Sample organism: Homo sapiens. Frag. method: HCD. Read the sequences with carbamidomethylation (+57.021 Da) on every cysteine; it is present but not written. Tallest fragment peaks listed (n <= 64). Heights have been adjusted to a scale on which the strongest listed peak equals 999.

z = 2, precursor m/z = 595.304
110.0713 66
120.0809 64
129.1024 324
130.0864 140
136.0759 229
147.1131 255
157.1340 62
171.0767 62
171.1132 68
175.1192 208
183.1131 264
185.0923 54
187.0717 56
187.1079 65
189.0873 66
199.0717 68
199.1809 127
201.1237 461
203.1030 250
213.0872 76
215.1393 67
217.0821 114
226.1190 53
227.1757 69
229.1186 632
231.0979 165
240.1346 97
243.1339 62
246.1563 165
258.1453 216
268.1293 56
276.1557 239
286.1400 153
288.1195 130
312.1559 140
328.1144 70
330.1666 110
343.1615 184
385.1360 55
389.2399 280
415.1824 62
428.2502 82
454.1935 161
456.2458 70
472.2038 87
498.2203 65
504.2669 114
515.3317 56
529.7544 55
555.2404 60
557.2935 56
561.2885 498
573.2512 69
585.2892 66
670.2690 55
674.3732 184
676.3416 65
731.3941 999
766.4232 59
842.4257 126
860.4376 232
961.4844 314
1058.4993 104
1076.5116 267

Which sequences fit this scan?
LDTEGLGDIEK (prob. 0.99)

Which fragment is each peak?
y1-H2O+ 129.1024; y1-NH3+ 130.0864; y1+ 147.1131; internal-GL 171.1132; internal-EG 187.0717; internal-DT-CO 189.0873; internal-DT-H2O 199.0717; a2+ 201.1237; internal-TE-CO 203.1030; internal-TE-H2O 213.0872; internal-IE-CO 215.1393; internal-DT 217.0821; b2+ 229.1186; internal-TE 231.0979; internal-IE 243.1339; y2-H2O+ 258.1453; y2+ 276.1557; internal-LGD 286.1400; internal-TEG 288.1195; b3-H2O+ 312.1559; b3+ 330.1666; internal-GLGD 343.1615; y3+ 389.2399; internal-GDIE 415.1824; b5-H2O+ 498.2203; y4+ 504.2669; y10-H2O++ 529.7544; y5+ 561.2885; y6+ 674.3732; y7+ 731.3941; y8-H2O+ 842.4257; y8+ 860.4376; y9+ 961.4844; y10-H2O+ 1058.4993; y10+ 1076.5116